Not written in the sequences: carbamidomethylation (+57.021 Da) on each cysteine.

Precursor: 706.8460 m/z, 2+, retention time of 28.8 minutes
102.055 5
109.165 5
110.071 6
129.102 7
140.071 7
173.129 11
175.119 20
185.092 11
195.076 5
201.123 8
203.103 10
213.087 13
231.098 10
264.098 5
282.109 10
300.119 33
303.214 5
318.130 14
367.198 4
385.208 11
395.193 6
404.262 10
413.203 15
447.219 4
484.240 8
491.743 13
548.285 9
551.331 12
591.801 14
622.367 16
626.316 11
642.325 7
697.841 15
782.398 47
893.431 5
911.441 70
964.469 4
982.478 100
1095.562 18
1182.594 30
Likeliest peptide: ETSLAECAFTKR
Chance of being right: 99%
Alternative assignments: none found
PTMs: only the fixed ones
Calculated monoisotopic mass: 1411.6766 Da
Precursor error: +0.6 ppm
Source protein: Complement factor I (Cfi, Q61129)
Residues: 195-206
Measured neutral mass: 1411.677 Da
Specificity: one end was not made by the enzyme
Stretches of unproven order: none
Annotated peaks: 175.119 = y1; 303.214 = y2; 404.262 = y3; 551.331 = y4; 622.367 = y5; 782.398 = y6; 911.441 = y7; 982.478 = y8; 491.743 = y8 2+; 1095.562 = y9; 548.285 = y9 2+; 1182.594 = y10; 591.801 = y10 2+; 642.325 = y11 2+; 231.098 = b2; 318.130 = b3; 893.431 = y7-H2O; 447.219 = y7-H2O 2+; 964.469 = y8-H2O; 213.087 = b2-H2O; 300.119 = b3-H2O; 413.203 = b4-H2O; 484.240 = b5-H2O; 102.055 = a1; 203.103 = a2; 697.841 = parent-H2O 2+; 173.129 = internal SL-CO; 201.123 = internal SL

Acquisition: Material from Mus musculus was analysed. Proteins from plasma digested with trypsin, peptides fractionated offline (Dionex Ultimate 3000), separated by Easy-nLC 1200 and measured on Orbitrap Exploris 480 or Q Exactive HF; DDA library runs, DIA for samples. Experimental condition: material: blood plasma. Digested with trypsin. Fragment ions were generated by HCD.